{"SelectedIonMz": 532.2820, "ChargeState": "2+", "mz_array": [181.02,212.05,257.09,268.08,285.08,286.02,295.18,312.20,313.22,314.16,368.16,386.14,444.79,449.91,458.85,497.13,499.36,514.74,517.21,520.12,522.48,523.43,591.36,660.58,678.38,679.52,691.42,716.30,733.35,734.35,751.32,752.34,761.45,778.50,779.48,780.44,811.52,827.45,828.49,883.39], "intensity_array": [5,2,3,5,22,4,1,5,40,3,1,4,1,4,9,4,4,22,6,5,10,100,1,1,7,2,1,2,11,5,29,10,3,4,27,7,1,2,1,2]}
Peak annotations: y1 +R(+6) at 181.02, y2 +K(+4) at 313.22, y5 +SYD at 678.38, y6 +T at 779.48, y7(2+) +H at 458.85, b2 +FH at 285.08, b3 +T at 386.14, b6 +SYD at 751.32, b7 +K(+4) at 883.39, y2-18 at 295.18, y6-18 at 761.45, b2-17 at 268.08, b3-18 at 368.16, b6-18 at 733.35, a2 at 257.09, precursor-18(2+) at 523.43, y5+i at 679.52, b6-18+i at 734.35, b6+i at 752.34, y6+i at 780.44
Ranked matches:
1. FHTSYDK(+4)R(+6): 0.99
PTMs: a SILAC label on K7 and a heavy SILAC label on R8 | Chemical formula: C41[13C]6H64[2H]4N14O14 | Share of listed intensity explained: 78% | Bond coverage: 5 of 7 | Stretches of unproven order: S4-D6

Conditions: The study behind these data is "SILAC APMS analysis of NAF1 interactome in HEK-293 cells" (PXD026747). Taxonomy: Homo sapiens. Recorded for this sample: strain: Flp-In T-REx 293; material: cells; time: 3 h induction. Protease: trypsin. Acquisition instrument: LTQ Orbitrap Elite. Fragment m/z values are accurate only to about 0.5.